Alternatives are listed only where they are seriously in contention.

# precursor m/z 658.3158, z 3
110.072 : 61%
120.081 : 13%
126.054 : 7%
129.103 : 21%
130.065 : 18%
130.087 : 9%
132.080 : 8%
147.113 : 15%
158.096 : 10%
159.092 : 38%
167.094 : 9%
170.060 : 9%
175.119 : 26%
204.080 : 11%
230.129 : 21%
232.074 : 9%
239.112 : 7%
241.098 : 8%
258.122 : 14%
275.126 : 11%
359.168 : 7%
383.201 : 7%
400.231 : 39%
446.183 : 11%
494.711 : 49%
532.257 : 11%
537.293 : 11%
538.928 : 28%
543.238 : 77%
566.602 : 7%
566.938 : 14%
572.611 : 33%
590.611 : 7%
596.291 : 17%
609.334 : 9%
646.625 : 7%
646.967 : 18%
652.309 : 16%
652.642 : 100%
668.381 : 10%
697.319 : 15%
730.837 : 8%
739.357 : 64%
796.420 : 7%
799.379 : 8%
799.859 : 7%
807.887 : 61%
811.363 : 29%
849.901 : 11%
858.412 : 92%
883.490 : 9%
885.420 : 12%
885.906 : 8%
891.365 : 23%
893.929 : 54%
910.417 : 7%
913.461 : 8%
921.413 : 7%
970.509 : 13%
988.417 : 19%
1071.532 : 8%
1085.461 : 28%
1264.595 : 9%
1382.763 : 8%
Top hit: WATHGRPEQVNC(cam)HPQR
Confidence: 99%
Modified residues: carbamidomethylation on C12
Molecular formula: C83H125N31O24S
Monoisotopic mass: 1971.9234 Da
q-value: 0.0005
Neutral mass: 1971.926 Da
Order taken from the database: G5-R6, P7-Q9, P14-Q15
Fragment matches: immonium H 110.07, immonium W 159.09, y1+ 175.12, a2+ 230.13, internal-TH 239.11, b2+ 258.12, b3+ 359.17, y3-NH3+ 383.20, y3+ 400.23, b9++ 532.26, y4+ 537.29, y13+++ 538.93, y14+++ 572.61, y15+++ 596.29, precursor-H2O+++ 652.31, precursor-NH3+++ 652.64, y5+ 697.32, y12++ 739.36, y13-NH3++ 799.38, y13++ 807.89, y6+ 811.36, y14-NH3++ 849.90, y14++ 858.41, y15-NH3++ 885.42, y15++ 893.93, y10+ 1264.60

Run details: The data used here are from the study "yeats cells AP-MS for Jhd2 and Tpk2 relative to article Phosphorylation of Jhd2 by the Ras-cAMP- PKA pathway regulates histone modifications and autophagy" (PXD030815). This sample is of Saccharomyces cerevisiae origin. Proteolysis was carried out with trypsin. Precursors were fragmented using HCD; instrument: Q Exactive HF.